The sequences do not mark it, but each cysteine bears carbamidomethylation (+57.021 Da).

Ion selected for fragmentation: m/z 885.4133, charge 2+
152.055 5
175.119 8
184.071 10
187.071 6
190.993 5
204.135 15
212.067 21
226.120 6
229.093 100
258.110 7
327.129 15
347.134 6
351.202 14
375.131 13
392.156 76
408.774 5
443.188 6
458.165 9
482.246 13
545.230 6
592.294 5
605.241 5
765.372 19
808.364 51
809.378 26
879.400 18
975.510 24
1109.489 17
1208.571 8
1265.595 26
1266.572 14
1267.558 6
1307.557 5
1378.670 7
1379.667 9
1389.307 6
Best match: NNYIGVTEAPNDMFGK
Probability correct: 0.99
Modified residues: none | Molecular formula: C77H116N20O26S | Calculated mass: 1768.8090 Da | Mass error: +1.7 ppm | Share of listed intensity explained: 70% | Backbone bonds with an ion: 10 of 15 | Source protein: Tyrosine--tRNA ligase (tyrS, Q1LRC3) | Protein positions: 250-265 | Organism: Cupriavidus metallidurans | Neutral mass: 1768.812 Da | Order not shown by the fragments: T7-E8, P10-D12, G15-K16
What each peak is: 204.135 -> y2 | 351.202 -> y3 | 482.246 -> y4 | 808.364 -> y7 | 879.400 -> y8 | 1109.489 -> y10 | 1208.571 -> y11 | 1265.595 -> y12 | 1378.670 -> y13 | 229.093 -> b2 | 392.156 -> b3 | 212.067 -> b2-NH3 | 375.131 -> b3-NH3 | 545.230 -> b5-NH3 | 327.129 -> PND internal | 605.241 -> PNDMF internal | 1379.667 -> y13 iso1

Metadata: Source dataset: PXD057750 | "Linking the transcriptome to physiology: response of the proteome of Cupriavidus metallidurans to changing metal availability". The sample material stems from Cupriavidus metallidurans CH34. Sample details: medium: Tris-buffered mineral salt medium with sodium gluconate. Digestion was done with trypsin. MS instrument: Orbitrap Exploris 480 | fragmentation: HCD.